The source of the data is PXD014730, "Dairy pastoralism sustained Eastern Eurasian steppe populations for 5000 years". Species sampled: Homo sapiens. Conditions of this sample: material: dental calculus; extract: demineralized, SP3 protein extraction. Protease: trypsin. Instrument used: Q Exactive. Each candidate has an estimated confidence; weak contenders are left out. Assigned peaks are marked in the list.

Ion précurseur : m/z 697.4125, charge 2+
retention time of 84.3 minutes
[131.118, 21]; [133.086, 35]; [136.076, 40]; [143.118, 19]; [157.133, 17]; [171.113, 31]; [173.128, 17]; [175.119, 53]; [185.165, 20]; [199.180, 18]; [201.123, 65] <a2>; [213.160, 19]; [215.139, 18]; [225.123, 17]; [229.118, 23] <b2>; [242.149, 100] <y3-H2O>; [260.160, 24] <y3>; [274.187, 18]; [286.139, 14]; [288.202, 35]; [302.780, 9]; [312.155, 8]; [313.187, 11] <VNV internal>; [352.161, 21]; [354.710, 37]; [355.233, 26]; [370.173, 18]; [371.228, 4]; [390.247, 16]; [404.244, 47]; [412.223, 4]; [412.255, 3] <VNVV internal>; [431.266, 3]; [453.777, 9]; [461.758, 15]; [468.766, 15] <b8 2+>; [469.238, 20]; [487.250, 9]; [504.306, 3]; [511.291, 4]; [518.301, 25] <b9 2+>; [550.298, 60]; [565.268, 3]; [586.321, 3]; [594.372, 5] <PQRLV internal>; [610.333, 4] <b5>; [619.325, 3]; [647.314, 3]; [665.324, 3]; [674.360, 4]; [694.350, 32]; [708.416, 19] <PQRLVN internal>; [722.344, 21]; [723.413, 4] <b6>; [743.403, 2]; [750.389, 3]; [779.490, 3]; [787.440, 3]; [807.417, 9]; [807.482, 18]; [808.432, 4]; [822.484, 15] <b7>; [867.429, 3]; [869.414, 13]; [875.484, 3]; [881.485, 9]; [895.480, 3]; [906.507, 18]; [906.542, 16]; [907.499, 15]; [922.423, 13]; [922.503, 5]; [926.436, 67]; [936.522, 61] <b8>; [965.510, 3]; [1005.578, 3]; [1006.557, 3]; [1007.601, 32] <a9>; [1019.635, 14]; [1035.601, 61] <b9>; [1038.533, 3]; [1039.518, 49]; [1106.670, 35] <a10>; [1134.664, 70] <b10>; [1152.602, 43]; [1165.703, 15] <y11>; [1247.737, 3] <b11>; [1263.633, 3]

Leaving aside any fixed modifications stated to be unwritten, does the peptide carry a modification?
No, none.

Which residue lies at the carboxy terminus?
Residue: alanine (A).

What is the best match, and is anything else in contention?
DIPQRLVNVVLGA [high, 99%]

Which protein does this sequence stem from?
Myeloblastin (PRTN3, P24158), residues 75 to 87.

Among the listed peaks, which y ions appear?
y3 and y11.

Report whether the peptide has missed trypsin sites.
1 (after R5).